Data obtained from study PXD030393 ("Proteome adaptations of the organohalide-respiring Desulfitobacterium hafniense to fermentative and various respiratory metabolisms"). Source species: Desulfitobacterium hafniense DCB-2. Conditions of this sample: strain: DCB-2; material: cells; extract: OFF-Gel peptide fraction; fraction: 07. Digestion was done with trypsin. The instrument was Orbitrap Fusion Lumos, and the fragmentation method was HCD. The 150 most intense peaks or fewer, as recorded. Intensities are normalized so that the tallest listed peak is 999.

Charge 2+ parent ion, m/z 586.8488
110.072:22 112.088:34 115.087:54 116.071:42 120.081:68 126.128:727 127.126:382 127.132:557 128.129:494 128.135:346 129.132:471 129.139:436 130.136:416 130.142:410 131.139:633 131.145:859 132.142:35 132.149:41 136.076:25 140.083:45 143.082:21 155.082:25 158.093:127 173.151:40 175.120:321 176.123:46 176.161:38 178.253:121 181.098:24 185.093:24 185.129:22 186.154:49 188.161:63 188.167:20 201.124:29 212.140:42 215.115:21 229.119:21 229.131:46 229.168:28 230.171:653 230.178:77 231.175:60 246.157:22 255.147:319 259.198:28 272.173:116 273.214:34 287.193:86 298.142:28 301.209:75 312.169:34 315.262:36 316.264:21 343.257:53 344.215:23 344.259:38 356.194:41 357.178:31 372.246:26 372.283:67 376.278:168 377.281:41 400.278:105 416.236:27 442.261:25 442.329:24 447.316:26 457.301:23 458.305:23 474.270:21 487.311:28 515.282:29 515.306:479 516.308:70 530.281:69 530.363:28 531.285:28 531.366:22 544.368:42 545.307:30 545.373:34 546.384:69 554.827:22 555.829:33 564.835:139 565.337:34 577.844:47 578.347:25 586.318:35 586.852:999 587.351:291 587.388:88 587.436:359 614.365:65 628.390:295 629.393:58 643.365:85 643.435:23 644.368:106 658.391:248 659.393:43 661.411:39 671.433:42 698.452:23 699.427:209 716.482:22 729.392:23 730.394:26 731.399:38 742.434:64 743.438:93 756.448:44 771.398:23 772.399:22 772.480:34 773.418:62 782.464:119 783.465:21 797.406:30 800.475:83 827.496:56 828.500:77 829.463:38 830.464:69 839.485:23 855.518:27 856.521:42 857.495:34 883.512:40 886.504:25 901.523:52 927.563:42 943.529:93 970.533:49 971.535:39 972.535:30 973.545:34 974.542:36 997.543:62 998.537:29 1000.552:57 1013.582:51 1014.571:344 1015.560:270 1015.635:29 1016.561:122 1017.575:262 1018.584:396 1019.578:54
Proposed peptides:
#1 [TMT6plex]-GIDLATTPR, probability 99%
Modified residues: a TMT 6/10/11-plex tag on the N-terminus | Elemental formula: C48[13C]4H90N13[15N]O16 | Calculated monoisotopic mass: 1171.6764 Da | Share of listed intensity explained: 65% | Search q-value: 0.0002 | Observed mass: 1171.683 Da
Peak assignments: 112.088 -> imm R-NH3; 126.128 -> reporter; 127.126 -> reporter; 127.132 -> reporter; 128.129 -> reporter; 128.135 -> reporter; 129.132 -> reporter; 129.139 -> reporter; 130.136 -> reporter; 130.142 -> reporter; 131.139 -> reporter; 131.145 -> reporter; 132.142 -> reporter iso1; 132.149 -> reporter iso1; 158.093 -> y1-NH3+; 175.120 -> y1+; 176.123 -> y1+ iso1; 230.171 -> intact tag; 231.175 -> intact tag iso1; 255.147 -> y2-NH3+; 259.198 -> a1+; 272.173 -> y2+; 287.193 -> b1+; 356.194 -> y3-NH3+; 372.283 -> a2+; 400.278 -> b2+; 474.270 -> y4+; 487.311 -> a3+; 515.306 -> b3+; 516.308 -> b3+ iso1; 545.307 -> y5+; 577.844 -> prec-H2O++; 578.347 -> prec-H2O++ iso1; 586.852 -> prec++; 587.351 -> prec++ iso1; 628.390 -> b4+; 629.393 -> b4+ iso1; 658.391 -> y6+; 659.393 -> y6+ iso1; 671.433 -> a5+; 699.427 -> b5+; 772.480 -> a6+; 773.418 -> y7+; 782.464 -> b6-H2O+; 783.465 -> b6-H2O+ iso1; 800.475 -> b6+; 883.512 -> b7-H2O+; 886.504 -> y8+; 901.523 -> b7+